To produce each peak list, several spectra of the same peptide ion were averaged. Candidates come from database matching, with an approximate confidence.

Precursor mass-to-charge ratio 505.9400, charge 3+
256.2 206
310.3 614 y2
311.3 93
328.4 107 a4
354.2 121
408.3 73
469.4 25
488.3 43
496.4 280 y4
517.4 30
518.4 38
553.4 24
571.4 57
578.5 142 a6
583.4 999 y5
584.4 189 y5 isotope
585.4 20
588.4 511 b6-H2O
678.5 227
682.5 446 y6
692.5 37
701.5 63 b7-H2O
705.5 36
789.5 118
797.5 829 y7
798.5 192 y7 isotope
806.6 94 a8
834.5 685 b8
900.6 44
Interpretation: KGGLYSLDVSSVYK
Probability: 90%
Close rivals: none in contention
PTMs: none
Calculated monoisotopic mass: 1514.7981 Da
Bond coverage: 5 of 13
Stretches of unproven order: K1-L7, S11-V12, Y13-K14

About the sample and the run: The biological material was derived from Zea mays. Ion dissociation was performed by HCD. Expect fragment mass errors of up to 0.5 m/z.